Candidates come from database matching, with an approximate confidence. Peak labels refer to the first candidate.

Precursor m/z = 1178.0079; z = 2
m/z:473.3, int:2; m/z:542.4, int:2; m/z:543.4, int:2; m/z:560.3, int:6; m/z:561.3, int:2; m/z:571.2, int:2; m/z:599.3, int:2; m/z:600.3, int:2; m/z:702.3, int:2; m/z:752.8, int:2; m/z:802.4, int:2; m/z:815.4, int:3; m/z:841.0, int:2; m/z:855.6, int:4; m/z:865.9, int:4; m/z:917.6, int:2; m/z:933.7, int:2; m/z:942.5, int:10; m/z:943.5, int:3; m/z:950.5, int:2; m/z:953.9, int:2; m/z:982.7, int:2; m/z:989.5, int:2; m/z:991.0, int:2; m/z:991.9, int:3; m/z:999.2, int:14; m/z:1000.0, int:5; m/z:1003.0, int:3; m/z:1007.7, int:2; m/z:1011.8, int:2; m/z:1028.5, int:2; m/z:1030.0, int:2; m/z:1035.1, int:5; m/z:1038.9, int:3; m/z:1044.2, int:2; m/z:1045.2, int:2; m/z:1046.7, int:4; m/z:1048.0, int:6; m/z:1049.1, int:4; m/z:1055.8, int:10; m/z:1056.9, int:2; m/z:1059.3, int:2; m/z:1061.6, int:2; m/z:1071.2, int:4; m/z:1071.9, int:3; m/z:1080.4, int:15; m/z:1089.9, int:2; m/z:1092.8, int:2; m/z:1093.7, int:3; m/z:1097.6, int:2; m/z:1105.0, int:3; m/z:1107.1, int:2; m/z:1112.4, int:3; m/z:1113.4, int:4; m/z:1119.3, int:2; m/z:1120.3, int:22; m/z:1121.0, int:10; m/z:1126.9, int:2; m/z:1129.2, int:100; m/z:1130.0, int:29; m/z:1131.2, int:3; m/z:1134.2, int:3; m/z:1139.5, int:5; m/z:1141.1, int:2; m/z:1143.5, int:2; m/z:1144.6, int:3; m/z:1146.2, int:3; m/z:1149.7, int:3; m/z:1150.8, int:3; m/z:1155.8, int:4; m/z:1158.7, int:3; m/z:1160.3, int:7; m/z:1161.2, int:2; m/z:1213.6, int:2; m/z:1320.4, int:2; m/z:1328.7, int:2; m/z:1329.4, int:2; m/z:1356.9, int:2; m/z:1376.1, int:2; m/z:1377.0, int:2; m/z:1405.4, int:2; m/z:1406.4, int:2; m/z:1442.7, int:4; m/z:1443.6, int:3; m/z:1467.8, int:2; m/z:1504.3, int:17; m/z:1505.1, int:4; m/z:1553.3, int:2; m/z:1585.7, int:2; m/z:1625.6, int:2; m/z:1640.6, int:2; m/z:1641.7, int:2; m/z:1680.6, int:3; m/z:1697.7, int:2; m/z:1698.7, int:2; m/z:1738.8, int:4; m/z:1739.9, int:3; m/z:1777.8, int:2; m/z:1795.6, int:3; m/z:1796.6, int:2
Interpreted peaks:
- y5, 560.3
- y5 13C, 561.3
- b8-H3PO4, 815.4
- y17-H3PO4++, 942.5
- y18-H3PO4++, 999.2
- y9, 1046.7
- y18++, 1048.0
- y19-H3PO4++, 1055.8
- p-H3PO4++, 1129.2
- y10, 1213.6
- y12, 1442.7
- y12 13C, 1443.6
- y14-H3PO4, 1640.6
- y14-H3PO4 13C, 1641.7
- b15-H3PO4, 1697.7
- b15-H3PO4 13C, 1698.7
- y14, 1738.8
- b15, 1795.6
- b15 13C, 1796.6
Match: FIIGSVS(+79.97)EDNS(+79.97)EDEISNLVK [leaning]; else FIIGS(+79.97)VSEDNS(+79.97)EDEISNLVK [doubtful]
The fragments leave the site open.
Precursor neutral mass: 2354.001 Da

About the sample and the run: Biological source: Mus musculus. Global hippocampal phosphoproteome profiling of the 5XFAD familial Alzheimer's disease mouse model versus wild-type mice across three ages (three, six and nine months) with equal numbers of males and females. These runs belong to the nine-month time point. The protease here was trypsin. Spectra were acquired by CID fragmentation; the instrument was LTQ Orbitrap Elite. Fragment m/z values are accurate only to about 0.5.